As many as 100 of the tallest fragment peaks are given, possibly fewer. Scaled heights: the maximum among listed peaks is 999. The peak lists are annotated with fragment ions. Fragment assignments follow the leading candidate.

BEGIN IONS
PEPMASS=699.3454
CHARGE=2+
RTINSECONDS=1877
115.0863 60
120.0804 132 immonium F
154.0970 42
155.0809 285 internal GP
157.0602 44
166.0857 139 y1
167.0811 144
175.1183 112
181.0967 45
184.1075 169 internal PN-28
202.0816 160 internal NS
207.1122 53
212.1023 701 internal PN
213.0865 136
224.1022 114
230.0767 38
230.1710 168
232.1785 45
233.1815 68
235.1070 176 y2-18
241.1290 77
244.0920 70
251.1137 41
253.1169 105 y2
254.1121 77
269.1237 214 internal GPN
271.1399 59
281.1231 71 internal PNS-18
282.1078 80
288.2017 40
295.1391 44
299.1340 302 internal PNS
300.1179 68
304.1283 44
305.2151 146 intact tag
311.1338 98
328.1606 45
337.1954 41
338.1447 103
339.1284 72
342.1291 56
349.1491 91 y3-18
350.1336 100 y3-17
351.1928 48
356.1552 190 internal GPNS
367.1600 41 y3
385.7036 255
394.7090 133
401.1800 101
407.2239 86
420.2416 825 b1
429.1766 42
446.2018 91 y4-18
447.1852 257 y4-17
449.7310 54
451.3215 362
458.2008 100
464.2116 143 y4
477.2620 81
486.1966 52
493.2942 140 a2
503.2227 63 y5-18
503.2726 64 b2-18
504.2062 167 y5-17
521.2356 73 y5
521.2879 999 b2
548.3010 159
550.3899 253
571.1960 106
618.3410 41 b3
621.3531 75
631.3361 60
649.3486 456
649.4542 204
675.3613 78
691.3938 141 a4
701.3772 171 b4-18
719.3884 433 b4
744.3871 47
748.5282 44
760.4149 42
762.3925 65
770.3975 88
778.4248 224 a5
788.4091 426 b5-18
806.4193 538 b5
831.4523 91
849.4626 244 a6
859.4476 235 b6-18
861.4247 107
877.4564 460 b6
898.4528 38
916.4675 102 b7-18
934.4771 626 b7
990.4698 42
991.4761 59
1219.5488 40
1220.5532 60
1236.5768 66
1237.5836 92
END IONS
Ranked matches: {"(tmtpro)-DTPTSAGPNSF": 0.99}
Molecular formula: C54[13C]7H93N13[15N]2O22
Theoretical neutral mass: 1396.6795 Da
Mass error: -2.3 ppm
Share of listed intensity explained: 63%
Protein: PEST proteolytic signal-containing nuclear protein (PCNP, Q8WW12)
Organism: Homo sapiens
Precursor neutral mass: 1396.676 Da

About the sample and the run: The sample was prepared from Homo sapiens. The sample: material: cells. The enzyme used for digestion was trypsin. Fragmented using HCD.